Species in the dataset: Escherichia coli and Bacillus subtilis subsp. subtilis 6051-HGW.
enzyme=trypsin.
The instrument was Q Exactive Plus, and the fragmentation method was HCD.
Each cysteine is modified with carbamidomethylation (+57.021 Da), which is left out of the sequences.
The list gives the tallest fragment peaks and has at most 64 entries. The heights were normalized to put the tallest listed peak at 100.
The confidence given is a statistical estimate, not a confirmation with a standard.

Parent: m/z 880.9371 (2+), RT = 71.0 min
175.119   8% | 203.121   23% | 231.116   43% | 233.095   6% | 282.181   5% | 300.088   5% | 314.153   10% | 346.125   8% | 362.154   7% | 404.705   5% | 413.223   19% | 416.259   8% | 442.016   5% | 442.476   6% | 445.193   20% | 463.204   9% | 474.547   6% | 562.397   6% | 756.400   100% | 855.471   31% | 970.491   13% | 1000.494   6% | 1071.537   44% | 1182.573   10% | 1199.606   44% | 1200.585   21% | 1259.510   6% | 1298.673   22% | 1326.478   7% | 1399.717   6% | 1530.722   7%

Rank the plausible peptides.
VMMTVQTDVPQDQIR
Confidence in the match: very strong, 99%
Could also be: -

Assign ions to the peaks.
175.119,y1
203.121,a2
231.116,b2
233.095,int MT
362.154,b3
416.259,y3
445.193,b4-H2O
463.204,b4
756.400,y6
855.471,y7
970.491,y8
1071.537,y9
1182.573,y10-NH3
1199.606,y10
1298.673,y11
1399.717,y12

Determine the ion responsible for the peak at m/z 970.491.
m/z 970.491 is y8: the last 8 residues (DVPQDQIR), charge 1+.

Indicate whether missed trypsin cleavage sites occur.
Missed sites: 0.

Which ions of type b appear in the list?
b2, b3 and b4.